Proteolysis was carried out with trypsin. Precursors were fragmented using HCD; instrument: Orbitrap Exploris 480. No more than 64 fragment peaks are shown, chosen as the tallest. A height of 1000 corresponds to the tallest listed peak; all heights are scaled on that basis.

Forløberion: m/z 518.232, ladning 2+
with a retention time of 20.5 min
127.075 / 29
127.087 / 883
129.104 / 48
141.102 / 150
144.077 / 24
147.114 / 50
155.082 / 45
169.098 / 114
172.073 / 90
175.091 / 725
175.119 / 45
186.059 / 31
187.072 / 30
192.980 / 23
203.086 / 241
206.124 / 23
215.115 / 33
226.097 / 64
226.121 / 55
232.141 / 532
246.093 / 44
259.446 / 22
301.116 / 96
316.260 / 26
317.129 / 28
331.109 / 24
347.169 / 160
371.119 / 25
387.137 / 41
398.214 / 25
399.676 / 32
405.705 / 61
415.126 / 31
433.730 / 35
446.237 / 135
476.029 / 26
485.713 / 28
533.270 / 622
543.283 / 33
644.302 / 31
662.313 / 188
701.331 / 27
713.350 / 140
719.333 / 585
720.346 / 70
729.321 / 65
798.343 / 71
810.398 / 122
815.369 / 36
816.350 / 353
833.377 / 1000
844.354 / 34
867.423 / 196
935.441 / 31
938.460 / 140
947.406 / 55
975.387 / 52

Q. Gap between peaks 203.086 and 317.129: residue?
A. It works out to 114.043, which fits asparagine (N) (residue mass 114.043).

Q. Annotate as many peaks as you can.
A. y1+ at 175.119 | y2+ at 232.141 | y3+ at 347.169 | y4+ at 446.237 | y5+ at 533.270 | y6+ at 662.313 | y7+ at 719.333 | y8+ at 833.377 | b2+ at 203.086 | b3+ at 317.129 | y2-NH3+ at 215.115 | y6-H2O+ at 644.302 | y8-H2O+ at 815.369 | y8-NH3+ at 816.350 | a2+ at 175.091 | NG-CO internal at 144.077 | NG internal at 172.073 | GE internal at 187.072 | MN internal at 246.093 | NGE internal at 301.116

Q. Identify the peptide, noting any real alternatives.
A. AMNGESVDGR
Confidence: 0.99

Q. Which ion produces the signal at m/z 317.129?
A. Identity of m/z 317.129: b3+ - the first 3 residues (AMN), charge 1+.